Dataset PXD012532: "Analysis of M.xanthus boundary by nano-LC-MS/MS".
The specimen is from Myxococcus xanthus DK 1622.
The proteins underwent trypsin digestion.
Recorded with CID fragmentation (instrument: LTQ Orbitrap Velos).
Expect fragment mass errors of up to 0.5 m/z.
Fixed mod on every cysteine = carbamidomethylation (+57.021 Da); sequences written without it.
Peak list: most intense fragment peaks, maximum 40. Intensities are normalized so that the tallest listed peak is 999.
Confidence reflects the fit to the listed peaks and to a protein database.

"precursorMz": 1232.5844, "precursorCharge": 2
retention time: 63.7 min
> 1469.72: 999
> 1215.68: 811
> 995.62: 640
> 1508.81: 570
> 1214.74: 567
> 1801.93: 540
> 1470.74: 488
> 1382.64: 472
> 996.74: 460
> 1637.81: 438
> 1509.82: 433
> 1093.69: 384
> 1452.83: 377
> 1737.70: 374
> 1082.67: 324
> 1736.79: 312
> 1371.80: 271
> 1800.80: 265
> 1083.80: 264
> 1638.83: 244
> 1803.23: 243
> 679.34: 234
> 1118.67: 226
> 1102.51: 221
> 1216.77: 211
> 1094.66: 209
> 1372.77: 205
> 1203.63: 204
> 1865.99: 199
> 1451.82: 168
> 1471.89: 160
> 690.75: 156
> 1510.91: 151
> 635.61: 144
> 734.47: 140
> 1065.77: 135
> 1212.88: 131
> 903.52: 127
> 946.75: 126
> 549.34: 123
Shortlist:
1) FTTNTVYEHCESPGLGAGVTVPK, probability 0.90
Modified residues: only the fixed ones
Intensity explained: 58%
Bond coverage: 7 of 22
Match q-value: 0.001
Protein match: Lipoprotein (MXAN_7333, Q1CVX7)
Location: 163-185
Species: Myxococcus xanthus
Neutral mass: 2463.154 Da
Specificity: one end was not made by the enzyme
Stretches of unproven order: F1-V6, C10-E11, P13-L15, G16-K23
Labelled peaks: 995.62 -> y11; 996.74 -> y11 isotope; 1082.67 -> y12; 1083.80 -> y12 isotope; 1093.69 -> b9; 1094.66 -> b9 isotope; 1371.80 -> y14; 1372.77 -> y14 isotope; 1382.64 -> b11; 1469.72 -> b12; 1470.74 -> b12 isotope; 1508.81 -> y15; 1509.82 -> y15 isotope; 1637.81 -> y16; 1638.83 -> y16 isotope; 1736.79 -> b15; 1737.70 -> b15 isotope; 1800.80 -> y17